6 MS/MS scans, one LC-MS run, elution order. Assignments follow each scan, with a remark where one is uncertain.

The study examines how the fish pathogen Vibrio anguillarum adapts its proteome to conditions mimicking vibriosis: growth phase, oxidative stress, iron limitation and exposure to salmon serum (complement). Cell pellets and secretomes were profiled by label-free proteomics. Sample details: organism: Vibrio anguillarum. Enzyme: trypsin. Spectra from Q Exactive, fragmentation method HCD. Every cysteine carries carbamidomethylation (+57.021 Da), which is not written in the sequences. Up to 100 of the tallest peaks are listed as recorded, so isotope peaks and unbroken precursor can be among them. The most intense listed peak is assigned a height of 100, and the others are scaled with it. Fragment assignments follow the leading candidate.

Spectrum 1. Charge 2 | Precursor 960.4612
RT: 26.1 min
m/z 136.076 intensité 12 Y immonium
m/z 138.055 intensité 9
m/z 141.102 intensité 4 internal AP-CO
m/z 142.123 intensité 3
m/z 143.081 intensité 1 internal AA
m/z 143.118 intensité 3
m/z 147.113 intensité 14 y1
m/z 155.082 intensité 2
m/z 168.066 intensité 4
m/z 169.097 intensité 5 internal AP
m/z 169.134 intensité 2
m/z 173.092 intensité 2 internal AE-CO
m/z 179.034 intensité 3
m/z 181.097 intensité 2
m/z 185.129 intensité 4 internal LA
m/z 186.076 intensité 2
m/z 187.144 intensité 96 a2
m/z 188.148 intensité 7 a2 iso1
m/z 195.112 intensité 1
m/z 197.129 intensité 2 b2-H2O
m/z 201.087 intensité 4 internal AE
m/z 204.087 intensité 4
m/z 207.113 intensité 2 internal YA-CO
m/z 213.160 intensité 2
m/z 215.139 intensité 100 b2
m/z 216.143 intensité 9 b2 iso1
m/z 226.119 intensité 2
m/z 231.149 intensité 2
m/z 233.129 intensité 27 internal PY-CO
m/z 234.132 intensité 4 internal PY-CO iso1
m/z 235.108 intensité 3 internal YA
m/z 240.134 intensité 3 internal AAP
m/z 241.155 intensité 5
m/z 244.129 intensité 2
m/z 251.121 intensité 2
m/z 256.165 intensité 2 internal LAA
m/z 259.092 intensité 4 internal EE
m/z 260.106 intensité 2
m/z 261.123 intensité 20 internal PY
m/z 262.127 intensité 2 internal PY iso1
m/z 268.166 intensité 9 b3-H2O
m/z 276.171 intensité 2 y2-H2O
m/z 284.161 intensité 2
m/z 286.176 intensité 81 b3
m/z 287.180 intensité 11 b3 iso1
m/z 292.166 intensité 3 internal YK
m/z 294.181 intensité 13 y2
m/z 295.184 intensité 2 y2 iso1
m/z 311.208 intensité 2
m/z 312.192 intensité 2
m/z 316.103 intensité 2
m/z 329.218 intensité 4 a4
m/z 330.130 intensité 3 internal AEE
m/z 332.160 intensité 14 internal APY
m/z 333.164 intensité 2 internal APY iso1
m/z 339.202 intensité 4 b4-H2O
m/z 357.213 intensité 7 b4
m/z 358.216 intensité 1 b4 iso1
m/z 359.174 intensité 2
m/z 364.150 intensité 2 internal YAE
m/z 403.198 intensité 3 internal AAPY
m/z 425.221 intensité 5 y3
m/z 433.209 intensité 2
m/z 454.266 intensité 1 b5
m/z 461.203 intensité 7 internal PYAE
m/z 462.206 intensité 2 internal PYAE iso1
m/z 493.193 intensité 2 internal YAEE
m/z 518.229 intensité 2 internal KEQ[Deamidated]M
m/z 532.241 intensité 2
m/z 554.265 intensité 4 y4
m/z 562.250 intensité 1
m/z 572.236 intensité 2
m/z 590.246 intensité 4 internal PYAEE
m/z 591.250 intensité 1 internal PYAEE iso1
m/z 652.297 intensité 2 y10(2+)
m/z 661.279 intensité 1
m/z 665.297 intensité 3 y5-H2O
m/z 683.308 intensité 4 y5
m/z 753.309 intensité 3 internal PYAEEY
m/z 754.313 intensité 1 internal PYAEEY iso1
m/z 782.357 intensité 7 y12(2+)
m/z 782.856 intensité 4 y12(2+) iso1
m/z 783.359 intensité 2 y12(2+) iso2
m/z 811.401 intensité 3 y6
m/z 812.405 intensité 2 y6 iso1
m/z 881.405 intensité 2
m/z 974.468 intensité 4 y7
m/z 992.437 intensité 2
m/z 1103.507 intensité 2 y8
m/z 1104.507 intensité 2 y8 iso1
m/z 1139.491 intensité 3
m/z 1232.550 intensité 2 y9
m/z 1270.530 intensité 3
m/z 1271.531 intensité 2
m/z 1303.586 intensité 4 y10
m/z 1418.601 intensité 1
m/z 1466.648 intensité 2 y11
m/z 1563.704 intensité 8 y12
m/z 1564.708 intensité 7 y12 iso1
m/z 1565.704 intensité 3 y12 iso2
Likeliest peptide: TLAAPYAEEYKEQ[Deamidated]MFK (prob. 0.99)

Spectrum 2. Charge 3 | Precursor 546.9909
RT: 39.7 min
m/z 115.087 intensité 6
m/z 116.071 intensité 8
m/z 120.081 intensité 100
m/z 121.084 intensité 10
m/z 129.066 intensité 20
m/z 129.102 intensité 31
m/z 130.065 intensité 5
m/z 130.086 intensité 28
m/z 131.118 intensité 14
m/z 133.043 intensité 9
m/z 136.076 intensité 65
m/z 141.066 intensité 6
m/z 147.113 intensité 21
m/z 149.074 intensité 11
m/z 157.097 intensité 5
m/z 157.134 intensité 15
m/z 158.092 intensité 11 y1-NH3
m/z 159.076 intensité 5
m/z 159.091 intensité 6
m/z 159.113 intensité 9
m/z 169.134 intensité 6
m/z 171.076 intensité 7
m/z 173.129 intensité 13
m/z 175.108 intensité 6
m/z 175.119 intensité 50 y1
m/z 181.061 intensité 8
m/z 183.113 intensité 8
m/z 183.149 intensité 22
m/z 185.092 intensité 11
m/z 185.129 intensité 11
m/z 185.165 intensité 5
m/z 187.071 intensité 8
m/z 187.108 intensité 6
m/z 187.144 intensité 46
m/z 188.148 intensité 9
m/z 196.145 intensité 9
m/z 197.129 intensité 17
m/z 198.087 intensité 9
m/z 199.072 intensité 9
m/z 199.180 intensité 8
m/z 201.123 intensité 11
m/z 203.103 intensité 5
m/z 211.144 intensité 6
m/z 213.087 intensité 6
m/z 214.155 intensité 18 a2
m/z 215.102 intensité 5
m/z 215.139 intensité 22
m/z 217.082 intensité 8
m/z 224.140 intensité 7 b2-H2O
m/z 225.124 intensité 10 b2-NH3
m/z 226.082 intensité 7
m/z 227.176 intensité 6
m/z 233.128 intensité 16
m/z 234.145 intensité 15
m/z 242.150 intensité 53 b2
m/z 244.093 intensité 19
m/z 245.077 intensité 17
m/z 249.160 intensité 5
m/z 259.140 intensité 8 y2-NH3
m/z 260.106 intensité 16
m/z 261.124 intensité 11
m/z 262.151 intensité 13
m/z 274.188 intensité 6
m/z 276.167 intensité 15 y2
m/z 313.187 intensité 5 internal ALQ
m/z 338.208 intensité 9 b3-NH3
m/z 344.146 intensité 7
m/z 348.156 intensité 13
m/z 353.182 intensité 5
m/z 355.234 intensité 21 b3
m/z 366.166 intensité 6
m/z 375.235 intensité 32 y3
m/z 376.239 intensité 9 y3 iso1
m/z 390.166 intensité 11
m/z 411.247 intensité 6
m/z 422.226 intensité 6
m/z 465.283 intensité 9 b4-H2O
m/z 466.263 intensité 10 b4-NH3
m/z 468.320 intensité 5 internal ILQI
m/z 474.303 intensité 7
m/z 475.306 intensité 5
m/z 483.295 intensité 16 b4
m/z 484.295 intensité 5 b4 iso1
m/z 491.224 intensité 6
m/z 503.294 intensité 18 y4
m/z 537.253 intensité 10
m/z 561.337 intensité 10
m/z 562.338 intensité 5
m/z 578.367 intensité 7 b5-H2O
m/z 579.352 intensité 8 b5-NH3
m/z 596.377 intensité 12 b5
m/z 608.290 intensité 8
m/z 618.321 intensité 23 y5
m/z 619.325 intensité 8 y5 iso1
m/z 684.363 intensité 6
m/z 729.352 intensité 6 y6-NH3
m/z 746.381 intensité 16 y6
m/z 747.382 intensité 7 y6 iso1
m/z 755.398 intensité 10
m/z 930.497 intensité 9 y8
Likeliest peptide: QILQIIALQN[Deamidated]QVTR (prob. 0.95)

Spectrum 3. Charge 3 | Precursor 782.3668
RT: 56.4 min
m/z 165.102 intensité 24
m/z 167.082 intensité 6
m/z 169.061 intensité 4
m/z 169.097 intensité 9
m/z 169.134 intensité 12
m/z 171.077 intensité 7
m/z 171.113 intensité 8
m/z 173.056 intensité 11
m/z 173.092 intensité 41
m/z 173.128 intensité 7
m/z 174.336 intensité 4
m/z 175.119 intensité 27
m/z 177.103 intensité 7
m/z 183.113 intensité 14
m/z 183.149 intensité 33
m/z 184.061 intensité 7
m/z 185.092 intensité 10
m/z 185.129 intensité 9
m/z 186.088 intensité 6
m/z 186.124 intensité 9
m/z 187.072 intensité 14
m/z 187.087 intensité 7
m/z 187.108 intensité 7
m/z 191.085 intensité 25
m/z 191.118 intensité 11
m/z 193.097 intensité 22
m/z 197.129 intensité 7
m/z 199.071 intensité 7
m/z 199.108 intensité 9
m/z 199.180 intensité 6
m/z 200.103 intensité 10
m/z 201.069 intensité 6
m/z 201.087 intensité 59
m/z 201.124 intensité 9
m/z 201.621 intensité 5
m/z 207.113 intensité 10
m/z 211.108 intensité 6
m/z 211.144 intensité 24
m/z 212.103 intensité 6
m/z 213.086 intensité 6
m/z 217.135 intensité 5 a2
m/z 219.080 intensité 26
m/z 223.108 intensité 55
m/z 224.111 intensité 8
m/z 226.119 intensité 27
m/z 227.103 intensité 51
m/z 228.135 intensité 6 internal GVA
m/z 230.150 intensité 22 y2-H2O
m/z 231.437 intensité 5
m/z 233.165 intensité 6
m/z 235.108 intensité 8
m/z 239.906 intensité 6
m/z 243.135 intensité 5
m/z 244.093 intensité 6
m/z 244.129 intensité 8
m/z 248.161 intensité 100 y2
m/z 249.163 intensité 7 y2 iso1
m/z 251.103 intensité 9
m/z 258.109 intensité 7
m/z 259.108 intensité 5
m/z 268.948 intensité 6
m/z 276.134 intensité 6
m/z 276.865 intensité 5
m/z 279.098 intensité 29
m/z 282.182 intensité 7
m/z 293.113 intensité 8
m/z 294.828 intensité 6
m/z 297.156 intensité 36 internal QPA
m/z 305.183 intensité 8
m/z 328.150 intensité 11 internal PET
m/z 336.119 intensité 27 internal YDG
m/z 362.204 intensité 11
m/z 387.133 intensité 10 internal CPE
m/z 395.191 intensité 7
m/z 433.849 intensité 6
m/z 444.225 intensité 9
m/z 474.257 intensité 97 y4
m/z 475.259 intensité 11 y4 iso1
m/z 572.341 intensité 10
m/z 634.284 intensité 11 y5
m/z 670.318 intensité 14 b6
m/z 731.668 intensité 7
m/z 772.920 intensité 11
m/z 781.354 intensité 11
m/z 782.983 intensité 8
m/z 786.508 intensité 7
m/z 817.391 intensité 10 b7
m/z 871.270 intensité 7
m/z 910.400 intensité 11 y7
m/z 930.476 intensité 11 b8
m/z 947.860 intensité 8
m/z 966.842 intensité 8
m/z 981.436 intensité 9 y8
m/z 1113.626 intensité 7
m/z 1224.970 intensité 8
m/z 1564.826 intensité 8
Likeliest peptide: FPQPAQ[Deamidated]FIYDGVAEFCPETK (prob. 0.50); or FPQ[Deamidated]PAQFIYDGVAEFCPETK (prob. 0.35); or none of these (prob. 0.15)
Localization is not certain.

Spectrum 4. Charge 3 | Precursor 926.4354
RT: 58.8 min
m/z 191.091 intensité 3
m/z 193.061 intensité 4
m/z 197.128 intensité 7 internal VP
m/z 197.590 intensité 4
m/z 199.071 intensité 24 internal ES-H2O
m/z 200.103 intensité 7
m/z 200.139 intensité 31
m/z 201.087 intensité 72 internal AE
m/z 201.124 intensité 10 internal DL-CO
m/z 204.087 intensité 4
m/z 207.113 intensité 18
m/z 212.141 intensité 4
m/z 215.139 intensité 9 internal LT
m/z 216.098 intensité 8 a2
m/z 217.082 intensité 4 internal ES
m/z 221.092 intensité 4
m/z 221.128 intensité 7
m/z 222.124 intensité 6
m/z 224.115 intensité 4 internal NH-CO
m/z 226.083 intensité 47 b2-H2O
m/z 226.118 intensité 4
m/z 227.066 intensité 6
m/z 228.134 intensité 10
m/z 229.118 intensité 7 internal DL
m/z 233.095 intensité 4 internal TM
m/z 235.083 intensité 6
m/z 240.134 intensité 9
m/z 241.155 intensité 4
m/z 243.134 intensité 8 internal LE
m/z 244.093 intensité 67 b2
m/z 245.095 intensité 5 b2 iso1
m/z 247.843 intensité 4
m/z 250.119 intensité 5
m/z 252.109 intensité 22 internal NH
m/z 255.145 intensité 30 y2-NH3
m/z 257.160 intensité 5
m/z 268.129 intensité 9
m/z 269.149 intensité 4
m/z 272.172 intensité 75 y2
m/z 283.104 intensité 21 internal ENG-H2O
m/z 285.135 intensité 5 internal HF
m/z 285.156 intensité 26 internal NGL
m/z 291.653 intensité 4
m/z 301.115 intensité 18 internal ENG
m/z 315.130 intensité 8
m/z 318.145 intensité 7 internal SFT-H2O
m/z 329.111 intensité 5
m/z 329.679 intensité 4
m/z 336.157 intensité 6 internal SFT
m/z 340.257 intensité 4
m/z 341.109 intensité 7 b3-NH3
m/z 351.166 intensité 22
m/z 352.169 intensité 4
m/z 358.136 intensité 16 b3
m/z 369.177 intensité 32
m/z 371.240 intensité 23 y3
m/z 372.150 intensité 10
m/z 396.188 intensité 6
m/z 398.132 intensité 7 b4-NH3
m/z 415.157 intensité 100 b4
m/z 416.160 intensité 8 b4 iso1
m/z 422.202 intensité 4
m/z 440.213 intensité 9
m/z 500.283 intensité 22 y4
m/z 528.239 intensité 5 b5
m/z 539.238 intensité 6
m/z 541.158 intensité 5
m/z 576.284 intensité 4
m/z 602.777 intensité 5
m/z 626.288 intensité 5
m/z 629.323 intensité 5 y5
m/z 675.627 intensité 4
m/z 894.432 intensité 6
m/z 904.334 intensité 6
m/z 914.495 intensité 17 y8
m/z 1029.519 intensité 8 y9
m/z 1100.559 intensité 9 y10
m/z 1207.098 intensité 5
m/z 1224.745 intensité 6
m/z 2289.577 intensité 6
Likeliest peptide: [Carbamyl]-AENGLESFTMGVNHFADLTAEEVPR (prob. 0.40); or none of these (prob. 0.60)

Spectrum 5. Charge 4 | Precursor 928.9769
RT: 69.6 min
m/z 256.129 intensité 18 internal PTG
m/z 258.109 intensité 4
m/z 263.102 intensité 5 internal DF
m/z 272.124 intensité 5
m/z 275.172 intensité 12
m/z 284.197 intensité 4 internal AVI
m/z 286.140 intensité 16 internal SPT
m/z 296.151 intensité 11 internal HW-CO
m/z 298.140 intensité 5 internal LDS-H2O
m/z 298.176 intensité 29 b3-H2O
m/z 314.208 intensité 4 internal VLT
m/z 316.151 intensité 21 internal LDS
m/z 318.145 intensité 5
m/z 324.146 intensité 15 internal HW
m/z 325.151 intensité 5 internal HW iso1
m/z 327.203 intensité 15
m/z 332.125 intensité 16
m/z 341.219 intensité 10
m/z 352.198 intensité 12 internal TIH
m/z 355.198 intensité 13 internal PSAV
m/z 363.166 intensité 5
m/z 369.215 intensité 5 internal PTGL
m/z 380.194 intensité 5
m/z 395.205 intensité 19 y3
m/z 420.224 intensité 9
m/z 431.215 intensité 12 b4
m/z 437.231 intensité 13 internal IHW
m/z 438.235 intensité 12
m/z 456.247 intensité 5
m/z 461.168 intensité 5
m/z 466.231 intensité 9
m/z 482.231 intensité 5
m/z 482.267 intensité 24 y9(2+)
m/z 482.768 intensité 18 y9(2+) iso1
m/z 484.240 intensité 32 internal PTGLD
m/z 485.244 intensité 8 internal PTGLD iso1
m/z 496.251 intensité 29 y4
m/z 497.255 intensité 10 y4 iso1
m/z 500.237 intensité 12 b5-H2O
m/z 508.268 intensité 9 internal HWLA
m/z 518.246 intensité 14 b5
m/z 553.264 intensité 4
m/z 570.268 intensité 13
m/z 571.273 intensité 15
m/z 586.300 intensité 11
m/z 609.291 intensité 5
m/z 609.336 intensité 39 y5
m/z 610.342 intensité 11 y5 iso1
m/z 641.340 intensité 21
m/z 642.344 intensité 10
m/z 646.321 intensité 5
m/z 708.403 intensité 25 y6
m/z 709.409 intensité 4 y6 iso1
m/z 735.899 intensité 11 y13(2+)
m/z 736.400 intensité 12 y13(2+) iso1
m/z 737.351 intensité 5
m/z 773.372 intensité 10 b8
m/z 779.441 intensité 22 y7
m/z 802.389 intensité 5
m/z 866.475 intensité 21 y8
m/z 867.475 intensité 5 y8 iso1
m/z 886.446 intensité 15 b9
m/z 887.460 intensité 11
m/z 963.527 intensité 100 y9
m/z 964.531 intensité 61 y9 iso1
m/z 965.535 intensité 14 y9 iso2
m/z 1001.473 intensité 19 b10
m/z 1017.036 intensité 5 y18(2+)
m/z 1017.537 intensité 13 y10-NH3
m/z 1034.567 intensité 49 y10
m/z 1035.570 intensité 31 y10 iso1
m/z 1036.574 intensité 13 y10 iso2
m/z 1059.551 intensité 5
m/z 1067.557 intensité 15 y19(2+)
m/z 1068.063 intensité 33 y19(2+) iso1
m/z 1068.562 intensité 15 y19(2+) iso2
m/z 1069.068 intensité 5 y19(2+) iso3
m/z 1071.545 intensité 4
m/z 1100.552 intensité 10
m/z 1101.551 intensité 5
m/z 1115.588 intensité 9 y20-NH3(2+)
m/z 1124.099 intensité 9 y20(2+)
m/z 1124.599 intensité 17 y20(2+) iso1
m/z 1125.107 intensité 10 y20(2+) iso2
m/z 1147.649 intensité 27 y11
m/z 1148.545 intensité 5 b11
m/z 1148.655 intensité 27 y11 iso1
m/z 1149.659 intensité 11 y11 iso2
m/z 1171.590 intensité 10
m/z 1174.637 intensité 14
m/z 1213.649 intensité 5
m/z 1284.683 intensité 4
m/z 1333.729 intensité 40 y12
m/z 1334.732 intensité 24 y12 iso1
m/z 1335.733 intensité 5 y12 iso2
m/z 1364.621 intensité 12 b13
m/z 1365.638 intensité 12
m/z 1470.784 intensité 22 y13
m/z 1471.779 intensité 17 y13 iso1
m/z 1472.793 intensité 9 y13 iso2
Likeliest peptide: TTLDSPTGLDFSEVLTNSFTIHWLAPSAVITGYR picked at isotope +3 (prob. 0.99)

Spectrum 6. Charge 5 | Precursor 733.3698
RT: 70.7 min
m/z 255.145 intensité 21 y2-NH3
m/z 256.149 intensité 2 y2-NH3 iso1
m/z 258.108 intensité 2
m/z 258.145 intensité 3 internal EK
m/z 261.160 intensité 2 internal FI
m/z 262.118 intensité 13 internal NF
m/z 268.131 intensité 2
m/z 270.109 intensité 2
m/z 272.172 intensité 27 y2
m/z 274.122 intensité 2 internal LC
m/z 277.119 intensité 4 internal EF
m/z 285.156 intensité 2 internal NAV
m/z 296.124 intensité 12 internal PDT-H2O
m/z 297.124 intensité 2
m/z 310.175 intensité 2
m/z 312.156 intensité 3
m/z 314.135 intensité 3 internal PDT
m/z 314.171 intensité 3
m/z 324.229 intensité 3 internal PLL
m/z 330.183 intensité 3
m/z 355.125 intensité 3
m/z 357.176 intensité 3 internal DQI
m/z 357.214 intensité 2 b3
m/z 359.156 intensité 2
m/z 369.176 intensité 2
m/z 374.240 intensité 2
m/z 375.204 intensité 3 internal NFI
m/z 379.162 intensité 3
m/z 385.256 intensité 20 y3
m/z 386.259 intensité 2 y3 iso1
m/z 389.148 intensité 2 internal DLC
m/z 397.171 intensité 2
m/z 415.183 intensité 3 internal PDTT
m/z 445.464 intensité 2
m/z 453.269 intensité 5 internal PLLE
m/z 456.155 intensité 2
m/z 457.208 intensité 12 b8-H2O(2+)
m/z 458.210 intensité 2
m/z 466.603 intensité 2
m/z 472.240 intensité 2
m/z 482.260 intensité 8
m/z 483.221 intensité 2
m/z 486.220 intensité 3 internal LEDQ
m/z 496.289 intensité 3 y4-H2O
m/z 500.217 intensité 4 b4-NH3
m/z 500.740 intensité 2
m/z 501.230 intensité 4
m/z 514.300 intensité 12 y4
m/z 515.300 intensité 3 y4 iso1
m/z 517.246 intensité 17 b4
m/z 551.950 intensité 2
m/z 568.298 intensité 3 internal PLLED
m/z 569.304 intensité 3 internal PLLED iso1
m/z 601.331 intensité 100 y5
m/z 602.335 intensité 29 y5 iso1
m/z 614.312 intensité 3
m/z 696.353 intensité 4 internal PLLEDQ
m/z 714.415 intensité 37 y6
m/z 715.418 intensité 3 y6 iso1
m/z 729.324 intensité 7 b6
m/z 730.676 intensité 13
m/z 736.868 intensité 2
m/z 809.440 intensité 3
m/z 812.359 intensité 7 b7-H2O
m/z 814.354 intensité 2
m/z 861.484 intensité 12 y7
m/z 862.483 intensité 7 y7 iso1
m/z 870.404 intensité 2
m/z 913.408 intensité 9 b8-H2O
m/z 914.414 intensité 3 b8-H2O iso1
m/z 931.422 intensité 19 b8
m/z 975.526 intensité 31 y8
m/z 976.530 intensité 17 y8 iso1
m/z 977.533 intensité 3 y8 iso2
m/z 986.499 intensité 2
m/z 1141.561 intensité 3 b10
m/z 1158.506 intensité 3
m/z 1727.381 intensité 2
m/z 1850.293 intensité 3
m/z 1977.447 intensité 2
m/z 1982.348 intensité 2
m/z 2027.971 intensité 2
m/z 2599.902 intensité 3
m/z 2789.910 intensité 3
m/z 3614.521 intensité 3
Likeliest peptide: KDLCPDTTPLLEDQIEKEFENAVNFISEIPR picked at isotope +2 (prob. 0.80); or KDLCPDTTPLLEDQIEKEFEN[Deamidated]AVNFISEIPR picked at isotope +1 (prob. 0.05); or none of these (prob. 0.15)
Either deamidation, or the instrument picked a heavier isotope.